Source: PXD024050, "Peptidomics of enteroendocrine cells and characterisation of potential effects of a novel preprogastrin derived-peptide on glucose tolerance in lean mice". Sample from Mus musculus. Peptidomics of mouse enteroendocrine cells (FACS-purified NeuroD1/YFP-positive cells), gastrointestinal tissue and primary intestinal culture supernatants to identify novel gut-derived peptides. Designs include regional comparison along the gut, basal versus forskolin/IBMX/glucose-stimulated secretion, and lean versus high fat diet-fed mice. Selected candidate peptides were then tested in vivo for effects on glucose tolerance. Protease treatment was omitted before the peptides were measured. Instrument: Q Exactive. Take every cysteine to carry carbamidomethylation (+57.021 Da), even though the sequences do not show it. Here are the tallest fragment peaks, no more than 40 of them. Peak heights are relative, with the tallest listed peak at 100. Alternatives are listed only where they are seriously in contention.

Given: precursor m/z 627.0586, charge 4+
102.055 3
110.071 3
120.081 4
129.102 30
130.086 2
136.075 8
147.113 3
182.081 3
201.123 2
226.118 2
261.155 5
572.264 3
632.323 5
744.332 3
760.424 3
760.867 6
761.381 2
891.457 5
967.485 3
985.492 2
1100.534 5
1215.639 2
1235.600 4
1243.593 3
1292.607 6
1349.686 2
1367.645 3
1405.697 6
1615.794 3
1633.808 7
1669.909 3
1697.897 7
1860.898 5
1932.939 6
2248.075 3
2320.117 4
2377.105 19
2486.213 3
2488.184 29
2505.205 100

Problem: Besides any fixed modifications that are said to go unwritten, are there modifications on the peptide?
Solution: No reportable modification.

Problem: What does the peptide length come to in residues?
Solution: Length: 23 residues.

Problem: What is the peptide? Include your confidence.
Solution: KGAAEDGDKLDIGNTEMKLEENK
Confidence: confident
Alternative assignments: nothing close

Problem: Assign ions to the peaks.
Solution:
147.11  y1
261.16  y2
632.32  y5
760.42  y6
891.46  y7
1235.60  y10
1292.61  y11
1405.70  y12
760.87  y13^2
1633.81  y14
967.49  y17^2
2320.12  y21
2377.11  y22
572.26  b6
985.49  b10
1100.53  b11
129.10  y1-H2O
130.09  y1-NH3
1615.79  y14-H2O
120.08  b3-H2O^2
1367.65  b14-NH3
2505.21  prec
102.06  immonium E